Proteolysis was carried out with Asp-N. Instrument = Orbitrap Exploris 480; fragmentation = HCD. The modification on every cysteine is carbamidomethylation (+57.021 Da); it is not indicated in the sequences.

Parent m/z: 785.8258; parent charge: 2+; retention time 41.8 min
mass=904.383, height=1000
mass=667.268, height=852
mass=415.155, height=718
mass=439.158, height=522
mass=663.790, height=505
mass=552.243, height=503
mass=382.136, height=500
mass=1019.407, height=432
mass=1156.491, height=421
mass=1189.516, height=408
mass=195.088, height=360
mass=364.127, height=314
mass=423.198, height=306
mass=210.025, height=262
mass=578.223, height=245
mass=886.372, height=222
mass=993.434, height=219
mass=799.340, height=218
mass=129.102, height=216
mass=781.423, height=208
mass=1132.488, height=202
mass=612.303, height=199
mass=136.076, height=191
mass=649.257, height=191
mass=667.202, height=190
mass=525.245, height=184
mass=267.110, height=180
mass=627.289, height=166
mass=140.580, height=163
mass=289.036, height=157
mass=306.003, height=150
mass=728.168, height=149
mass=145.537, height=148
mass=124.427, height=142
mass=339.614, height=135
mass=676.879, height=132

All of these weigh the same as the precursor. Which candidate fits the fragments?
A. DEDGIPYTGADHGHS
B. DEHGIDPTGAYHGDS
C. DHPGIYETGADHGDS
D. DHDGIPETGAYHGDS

Candidate B: DEHGIDPTGAYHGDS. Matching b and y ions: 1 for A, 14 for B, 2 for C and 5 for D.

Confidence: 0.99
Fragment matches: Y immonium (136.076), int. HG (195.088), int. EH (267.110), b3-H2O (364.127), b3 (382.136), y4 (415.155), int. HGID (423.198), b4 (439.158), b5 (552.243), y5 (578.223), int. PTGAYH (627.289), y6 (649.257), y13 2+ (663.790), b6 (667.268), y9-H2O (886.372), y9 (904.383), b10 (993.434), y10 (1019.407), y11 (1132.488), b11 (1156.491), y12 (1189.516)